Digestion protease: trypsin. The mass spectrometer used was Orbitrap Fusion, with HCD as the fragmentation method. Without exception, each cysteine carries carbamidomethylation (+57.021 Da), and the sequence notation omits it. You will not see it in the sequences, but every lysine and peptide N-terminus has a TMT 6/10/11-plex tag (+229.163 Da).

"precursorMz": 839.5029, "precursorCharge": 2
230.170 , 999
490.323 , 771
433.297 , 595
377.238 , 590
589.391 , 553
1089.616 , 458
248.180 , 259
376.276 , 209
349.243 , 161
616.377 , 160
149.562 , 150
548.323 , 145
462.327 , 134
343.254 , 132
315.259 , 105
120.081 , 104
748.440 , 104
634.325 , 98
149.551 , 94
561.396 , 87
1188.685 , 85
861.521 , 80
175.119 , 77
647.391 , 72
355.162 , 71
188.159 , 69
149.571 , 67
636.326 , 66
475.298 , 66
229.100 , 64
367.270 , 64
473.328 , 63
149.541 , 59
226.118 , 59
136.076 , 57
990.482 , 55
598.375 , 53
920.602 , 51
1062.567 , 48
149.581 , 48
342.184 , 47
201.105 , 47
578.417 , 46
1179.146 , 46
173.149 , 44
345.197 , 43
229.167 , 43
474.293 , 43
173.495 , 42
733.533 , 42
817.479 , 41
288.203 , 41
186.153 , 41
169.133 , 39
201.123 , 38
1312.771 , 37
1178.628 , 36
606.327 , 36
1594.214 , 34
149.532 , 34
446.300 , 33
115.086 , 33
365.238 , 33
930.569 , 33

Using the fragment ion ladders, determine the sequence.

For the precursor at m/z 839.5029 in charge state 2+, the neutral mass is 1676.991 Da.

From a start of water plus a proton (19.018), the y ions read from the C-terminal end:
y1 376.276: +357.258 = K(+229.16)
y2 433.297: +57.021 = G
y3 548.323: +115.026 = D
y4 647.391: +99.068 = V
y5 748.440: +101.049 = T
y6 861.521: +113.081 = L/I
y8 1089.616: +228.095 = perhaps D + L/I, or E + V, or M + P, or N + N (order unknown)
y9 1188.685: +99.069 = V
MH+ exceeds the last y ion by 489.31, corresponding to perhaps F + L/I, after taking off the terminal +229.16 (order unknown)

b fragments, read from the N-terminus, starting with one proton (1.007):
b1 377.238: +376.231 = F with the terminal +229.16
b2 490.323: +113.085 = L/I
b3 589.391: +99.068 = V
b5 817.479: +228.088 = perhaps M + P, or N + N (order unknown)
b6 930.569: +113.090 = L/I

Partial sequence: FLV{228.088}LTVDGK. L is written for L/I.

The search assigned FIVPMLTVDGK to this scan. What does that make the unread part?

PM accounts for the 228.088 gap (calc. 228.093).
Peptide mass: 1676.994 Da (calculated).

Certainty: firm
Marked peaks: immonium F 120.081, internal PM-CO 201.105, internal TV 201.123, internal PM 229.100, whole tag 230.170, internal PML 342.184, a1 349.243, y1 376.276, b1 377.238, y2 433.297, a2 462.327, b2 490.323, y3 548.323, a3 561.396, b3 589.391, y4 647.391, y5 748.440, b5 817.479, y6 861.521, b6 930.569, y8 1089.616, y9 1188.685